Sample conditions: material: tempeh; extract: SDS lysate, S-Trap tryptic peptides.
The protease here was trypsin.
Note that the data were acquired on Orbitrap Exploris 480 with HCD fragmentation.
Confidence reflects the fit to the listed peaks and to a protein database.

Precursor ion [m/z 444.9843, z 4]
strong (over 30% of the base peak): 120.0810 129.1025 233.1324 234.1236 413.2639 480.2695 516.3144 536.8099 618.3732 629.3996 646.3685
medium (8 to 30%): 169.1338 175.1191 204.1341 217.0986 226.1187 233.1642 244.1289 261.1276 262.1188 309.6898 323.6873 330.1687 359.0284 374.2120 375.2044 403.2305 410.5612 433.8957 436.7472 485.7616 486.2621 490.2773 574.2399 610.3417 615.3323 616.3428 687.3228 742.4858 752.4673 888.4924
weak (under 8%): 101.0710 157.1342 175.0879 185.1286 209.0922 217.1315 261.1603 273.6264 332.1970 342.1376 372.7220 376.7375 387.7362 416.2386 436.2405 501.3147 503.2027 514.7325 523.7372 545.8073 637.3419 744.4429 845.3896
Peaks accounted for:
261.16 → y4^2
618.37 → y5
309.69 → y5^2
545.81 → y10^2
503.20 → b4
574.24 → b5
687.32 → b6
845.39 → b8
523.74 → b10^2
129.10 → y1-18
217.13 → y3-17^2
514.73 → b10-18^2
120.08 → Imm-F
Match: AC(cam)RDAISANSIPAFRK (fairly confident, 90%)
PTMs: carbamidomethylation on C2 | Formula: C75H125N25O23S | Monoisotopic mass: 1775.9101 Da | Matched intensity: 19% | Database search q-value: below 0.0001 | Precursor neutral mass: 1775.908 Da | Residues whose order the peaks leave open: A1-D4, S7-A8, N9-S10, A13-K16
Likely interfering peptide: NFLAGSKDNVIR/3 at m/z 445.25, with y1 175.12, b2 262.12, b3 375.20, y4 501.31, y5 616.34, y8 888.49